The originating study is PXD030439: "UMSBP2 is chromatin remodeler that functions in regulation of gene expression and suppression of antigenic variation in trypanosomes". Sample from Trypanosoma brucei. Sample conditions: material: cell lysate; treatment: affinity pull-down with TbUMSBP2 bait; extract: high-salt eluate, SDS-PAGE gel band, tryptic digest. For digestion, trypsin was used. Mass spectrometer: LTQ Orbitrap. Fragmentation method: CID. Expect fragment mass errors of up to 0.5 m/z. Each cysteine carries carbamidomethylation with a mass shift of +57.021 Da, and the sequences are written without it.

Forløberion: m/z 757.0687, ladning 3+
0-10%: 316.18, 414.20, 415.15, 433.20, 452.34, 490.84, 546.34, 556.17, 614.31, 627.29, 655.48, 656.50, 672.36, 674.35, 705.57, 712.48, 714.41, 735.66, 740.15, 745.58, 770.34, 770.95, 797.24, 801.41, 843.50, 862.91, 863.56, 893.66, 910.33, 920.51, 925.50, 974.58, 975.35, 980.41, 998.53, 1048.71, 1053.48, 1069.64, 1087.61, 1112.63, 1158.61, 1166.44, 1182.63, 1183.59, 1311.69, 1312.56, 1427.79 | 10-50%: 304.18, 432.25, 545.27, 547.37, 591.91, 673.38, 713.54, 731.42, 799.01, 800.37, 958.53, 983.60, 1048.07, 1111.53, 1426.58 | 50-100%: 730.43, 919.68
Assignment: IPAAVGYQPTLAEDLGQLQER
Certainty: 0.99
Intensity explained: 81%
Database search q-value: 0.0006
Organism: Trypanosoma brucei
Precursor neutral mass: 2268.184 Da
Stretches of unproven order: I1-V5, G6-Y7, P9-T10
Peak annotations: y2+ 304.18, y3-H2O+ 414.20, y3+ 432.25, y3+ M+1 433.20, b5+ 452.34, b10-H2O++ 490.84, y4+ 545.27, y4+ M+1 546.34, b11-H2O++ 547.37, b12++ 591.91, b13++ 656.50, b7+ 672.36, y5+ 673.38, y5+ M+1 674.35, y6+ 730.43, y6+ M+1 731.42, b16++ 799.01, b8+ 800.37, b8+ M+1 801.41, y7+ 843.50, b17++ 862.91, b18++ 919.68, y8+ 958.53, b19-H2O++ 974.58, b19++ 983.60, b10+ 998.53, b20++ 1048.07, y9+ 1087.61, b11+ 1111.53, b11+ M+1 1112.63, y10+ 1158.61, b12+ 1182.63, b12+ M+1 1183.59, b13+ 1311.69, b13+ M+1 1312.56, b14+ 1426.58